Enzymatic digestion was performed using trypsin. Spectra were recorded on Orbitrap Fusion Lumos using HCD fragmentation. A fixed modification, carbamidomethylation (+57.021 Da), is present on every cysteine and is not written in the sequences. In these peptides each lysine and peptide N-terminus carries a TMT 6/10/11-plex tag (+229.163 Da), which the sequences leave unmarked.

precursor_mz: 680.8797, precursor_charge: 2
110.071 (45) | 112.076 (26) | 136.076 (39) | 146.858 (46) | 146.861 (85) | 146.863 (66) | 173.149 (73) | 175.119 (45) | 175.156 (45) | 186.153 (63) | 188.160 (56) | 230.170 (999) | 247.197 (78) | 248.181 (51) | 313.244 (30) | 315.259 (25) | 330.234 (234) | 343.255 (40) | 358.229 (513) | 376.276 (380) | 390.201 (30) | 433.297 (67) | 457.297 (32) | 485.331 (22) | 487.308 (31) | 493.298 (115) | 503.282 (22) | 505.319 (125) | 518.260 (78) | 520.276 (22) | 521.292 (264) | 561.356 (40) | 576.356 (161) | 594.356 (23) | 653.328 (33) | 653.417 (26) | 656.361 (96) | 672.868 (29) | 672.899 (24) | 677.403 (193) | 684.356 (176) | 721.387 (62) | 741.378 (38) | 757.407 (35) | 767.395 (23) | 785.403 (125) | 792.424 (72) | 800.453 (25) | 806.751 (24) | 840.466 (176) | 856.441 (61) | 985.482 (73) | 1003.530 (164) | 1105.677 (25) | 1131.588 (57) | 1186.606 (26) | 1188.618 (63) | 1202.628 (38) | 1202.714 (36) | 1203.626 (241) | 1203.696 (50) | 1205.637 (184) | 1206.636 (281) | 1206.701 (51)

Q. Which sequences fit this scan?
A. QYYTAEK (99%)

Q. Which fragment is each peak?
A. 136.076 Imm-Y, 230.170 whole tag, 330.234 a(1), 358.229 b(1), 376.276 y(1), 487.308 y(2)-H2O, 493.298 a(2), 503.282 b(2)-H2O, 505.319 y(2), 521.292 b(2), 576.356 y(3), 656.361 a(3), 677.403 y(4), 684.356 b(3), 757.407 a(4), 767.395 b(4)-H2O, 785.403 b(4), 840.466 y(5), 856.441 b(5), 985.482 b(6), 1003.530 y(6)

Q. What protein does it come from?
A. SWI/SNF-related matrix-associated actin-dependent regulator of chromatin subfamily A containing DEAD/H box 1 (SMARCAD1, Q9H4L7, Homo sapiens), residues 790 to 796 (shared; other genes: 1).